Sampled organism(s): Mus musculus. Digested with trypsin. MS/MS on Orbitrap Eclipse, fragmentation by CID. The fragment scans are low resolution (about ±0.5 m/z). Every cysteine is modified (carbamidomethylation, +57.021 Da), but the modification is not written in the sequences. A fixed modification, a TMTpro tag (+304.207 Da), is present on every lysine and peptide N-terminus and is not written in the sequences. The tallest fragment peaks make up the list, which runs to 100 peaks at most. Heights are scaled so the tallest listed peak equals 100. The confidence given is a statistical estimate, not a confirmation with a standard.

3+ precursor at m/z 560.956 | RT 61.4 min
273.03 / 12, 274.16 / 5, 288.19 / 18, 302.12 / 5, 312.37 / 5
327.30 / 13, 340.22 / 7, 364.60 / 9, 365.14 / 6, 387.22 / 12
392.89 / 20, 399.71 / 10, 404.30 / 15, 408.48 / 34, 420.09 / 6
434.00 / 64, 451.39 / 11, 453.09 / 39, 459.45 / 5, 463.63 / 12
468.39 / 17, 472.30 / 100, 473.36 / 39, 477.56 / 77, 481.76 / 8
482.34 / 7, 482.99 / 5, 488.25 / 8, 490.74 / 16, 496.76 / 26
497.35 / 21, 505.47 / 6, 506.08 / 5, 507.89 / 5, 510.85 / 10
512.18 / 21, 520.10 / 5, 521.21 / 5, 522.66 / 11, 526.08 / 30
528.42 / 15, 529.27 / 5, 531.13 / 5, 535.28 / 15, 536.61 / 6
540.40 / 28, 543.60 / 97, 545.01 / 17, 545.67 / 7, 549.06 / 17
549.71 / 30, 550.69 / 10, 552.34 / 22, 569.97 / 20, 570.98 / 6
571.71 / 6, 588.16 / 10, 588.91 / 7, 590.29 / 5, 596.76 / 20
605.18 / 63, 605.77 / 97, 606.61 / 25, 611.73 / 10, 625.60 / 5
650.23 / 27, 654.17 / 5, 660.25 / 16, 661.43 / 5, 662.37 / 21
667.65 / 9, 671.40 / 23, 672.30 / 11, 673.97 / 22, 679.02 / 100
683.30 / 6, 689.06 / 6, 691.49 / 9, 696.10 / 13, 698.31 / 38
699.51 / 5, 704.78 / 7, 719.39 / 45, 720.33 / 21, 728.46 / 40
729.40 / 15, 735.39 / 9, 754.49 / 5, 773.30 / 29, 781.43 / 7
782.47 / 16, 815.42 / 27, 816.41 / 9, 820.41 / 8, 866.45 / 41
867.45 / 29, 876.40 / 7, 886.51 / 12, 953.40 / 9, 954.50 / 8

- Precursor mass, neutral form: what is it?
  Taking the proton mass 1.00728 off the m/z and then multiplying by 3 gives 1679.846 Da.

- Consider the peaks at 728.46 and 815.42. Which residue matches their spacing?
  Delta = 86.96; match: serine (S) (residue mass 87.03).

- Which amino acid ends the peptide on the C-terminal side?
  That is arginine (R).

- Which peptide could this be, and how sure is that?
  EDLGFSGQAPAER
Estimated probability: 99%

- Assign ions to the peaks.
  408.48 y8 2+
472.30 y4
473.36 y4 13C
477.56 b6 2+
481.76 y9 2+
569.97 b8 2+
605.77 b9 2+
662.37 b3
671.40 y6
672.30 y6 13C
719.39 b4
720.33 b4 13C
728.46 y7
729.40 y7 13C
815.42 y8
816.41 y8 13C
866.45 b5
867.45 b5 13C